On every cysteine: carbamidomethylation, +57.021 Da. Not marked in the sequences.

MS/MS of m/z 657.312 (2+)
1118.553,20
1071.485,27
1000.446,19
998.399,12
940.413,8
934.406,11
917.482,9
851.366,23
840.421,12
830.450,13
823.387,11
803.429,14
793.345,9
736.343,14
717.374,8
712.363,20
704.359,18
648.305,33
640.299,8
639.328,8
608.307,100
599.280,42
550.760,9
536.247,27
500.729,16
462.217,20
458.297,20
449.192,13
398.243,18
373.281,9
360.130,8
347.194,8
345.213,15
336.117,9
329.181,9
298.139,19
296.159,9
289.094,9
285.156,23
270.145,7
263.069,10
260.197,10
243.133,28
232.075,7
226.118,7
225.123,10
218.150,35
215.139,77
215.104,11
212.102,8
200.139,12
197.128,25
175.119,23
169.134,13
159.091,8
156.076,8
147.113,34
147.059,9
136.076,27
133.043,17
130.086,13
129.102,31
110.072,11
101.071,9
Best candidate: ELACQIHDEAK
Posterior probability: 0.99
Formula: C54H88N16O20S | Cleavages seen: 9 of 10 | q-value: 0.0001
Ion assignments: Imm-Q (101.071); Imm-H (110.072); y1-H2O (129.102); y1-NH3 (130.086); Imm-C(cam) (133.043); y1 (147.113); y2-H2O (200.139); a2 (215.139); y2 (218.150); b2-H2O (225.123); internal AC (232.075); b2 (243.133); internal CQ (289.094); b3-H2O (296.159); y3-H2O (329.181); y3 (347.194); internal ACQ (360.130); y4 (462.217); y8 2+ (500.729); y9 2+ (536.247); y5 (599.280); parent-H2O 2+ (648.305); y6 (712.363); y7-NH3 (823.387); y7 (840.421); y8 (1000.446); y9 (1071.485)

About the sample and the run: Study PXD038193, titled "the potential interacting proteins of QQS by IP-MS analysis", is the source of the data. The specimen is from Arabidopsis thaliana. Sample conditions: material: anthers; time: flower stage 12-15; genotype: QQS overexpression (35S:QQS-GFP); extract: anti-GFP immunoprecipitation. Enzyme: trypsin. Fragmentation by HCD; spectra measured on LTQ.